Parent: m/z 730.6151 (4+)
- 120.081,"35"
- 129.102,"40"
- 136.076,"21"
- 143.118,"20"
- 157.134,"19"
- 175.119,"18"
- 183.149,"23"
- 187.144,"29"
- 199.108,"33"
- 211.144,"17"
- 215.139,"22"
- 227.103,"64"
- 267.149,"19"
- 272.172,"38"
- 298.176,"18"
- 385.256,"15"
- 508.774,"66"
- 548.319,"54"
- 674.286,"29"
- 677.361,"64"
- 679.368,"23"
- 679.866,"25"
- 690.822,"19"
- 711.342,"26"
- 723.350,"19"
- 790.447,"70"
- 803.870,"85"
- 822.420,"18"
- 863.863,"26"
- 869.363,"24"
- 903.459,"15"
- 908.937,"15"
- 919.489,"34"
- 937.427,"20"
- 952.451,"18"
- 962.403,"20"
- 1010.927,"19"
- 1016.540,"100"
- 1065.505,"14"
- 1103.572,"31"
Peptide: ALQSHSSPEGKEEPEPLSPELEYIPR
Estimated probability: 0.99
Close rivals: -
Modifications: none; Precursor error: +0.5 ppm; Bond coverage: 12 of 25; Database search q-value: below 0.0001; Precursor neutral mass: 2918.431 Da
Matched peaks: 175.119 [y1]; 272.172 [y2]; 385.256 [y3]; 548.319 [y4]; 677.361 [y5]; 790.447 [y6]; 919.489 [y7]; 1016.540 [y8]; 508.774 [y8++]; 1103.572 [y9]; 711.342 [b7]; 690.822 [b13++]; 803.870 [b15++]; 908.937 [b17++]; 952.451 [b18++]; 1065.505 [b20++]; 157.134 [a2]; 183.149 [int(PL-CO)]; 199.108 [int(PE-CO)]; 211.144 [int(PL)]; 227.103 [int(PE)]; 298.176 [int(PLS)]; 136.076 [Imm-Y]

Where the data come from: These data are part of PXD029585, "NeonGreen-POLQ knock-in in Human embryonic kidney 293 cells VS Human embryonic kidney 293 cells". This sample is of Homo sapiens origin. Experimental condition: strain: HEK-293T; material: nuclear extract; extract: mNeonGreen-Trap immunoprecipitation. Digest: trypsin. Note that the data were acquired on Orbitrap Exploris 480 with HCD fragmentation.